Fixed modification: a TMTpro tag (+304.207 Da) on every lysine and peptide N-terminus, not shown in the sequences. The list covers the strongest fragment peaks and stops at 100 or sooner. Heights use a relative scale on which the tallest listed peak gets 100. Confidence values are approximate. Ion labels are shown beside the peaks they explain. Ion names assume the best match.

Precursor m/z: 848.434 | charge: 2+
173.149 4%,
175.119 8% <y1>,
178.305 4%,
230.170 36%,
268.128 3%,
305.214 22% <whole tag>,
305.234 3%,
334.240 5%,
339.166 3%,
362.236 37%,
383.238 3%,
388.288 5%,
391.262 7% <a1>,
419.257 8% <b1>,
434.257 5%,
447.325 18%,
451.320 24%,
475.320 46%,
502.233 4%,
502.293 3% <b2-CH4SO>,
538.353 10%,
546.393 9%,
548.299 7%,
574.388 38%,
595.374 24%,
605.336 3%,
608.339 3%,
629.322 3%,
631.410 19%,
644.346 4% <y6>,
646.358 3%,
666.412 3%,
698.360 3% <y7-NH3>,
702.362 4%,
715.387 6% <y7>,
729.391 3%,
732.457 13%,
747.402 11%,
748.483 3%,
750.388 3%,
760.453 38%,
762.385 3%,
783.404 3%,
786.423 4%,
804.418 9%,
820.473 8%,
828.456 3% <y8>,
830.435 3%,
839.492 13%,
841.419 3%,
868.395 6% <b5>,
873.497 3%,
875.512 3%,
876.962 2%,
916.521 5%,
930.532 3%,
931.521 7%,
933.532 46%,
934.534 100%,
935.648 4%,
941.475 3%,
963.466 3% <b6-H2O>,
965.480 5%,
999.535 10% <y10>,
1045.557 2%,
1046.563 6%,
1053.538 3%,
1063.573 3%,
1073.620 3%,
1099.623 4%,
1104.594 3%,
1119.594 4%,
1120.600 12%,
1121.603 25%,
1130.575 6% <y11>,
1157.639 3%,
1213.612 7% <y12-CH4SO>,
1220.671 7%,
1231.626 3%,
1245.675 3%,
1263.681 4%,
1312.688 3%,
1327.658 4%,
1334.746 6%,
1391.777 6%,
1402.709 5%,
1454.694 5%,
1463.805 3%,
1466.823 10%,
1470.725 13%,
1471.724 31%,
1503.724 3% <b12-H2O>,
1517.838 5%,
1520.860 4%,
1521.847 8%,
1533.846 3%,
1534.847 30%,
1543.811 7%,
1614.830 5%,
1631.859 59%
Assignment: NM(ox)MGNIAGANNLR
Certainty: 0.85
Lower-ranked matches: NMM(ox)GNIAGANNLR (0.05)
Mods: oxidation on M2; Formula: C62[13C]7H119N21[15N]2O22S2; Calculated mass: 1694.8517 Da; Share of listed intensity explained: 10%; Bond coverage: 7 of 12; From protein: Plakophilin-1 (Pkp1, P97350); Organism: Mus musculus; Stretches of unproven order: G4-N5, G8-L12

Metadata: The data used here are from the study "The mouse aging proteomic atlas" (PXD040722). Sample from Mus musculus. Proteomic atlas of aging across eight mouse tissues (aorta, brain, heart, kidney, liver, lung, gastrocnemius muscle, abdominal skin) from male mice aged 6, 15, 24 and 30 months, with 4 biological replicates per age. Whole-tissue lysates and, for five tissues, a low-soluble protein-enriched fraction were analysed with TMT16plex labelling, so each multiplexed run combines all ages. Experimental condition: strain: C57BL/6J; genotype: wild type; mixed in run: ages 6, 15, 24 and 30 months. Proteolysis: trypsin. Instrument: Orbitrap Fusion Lumos.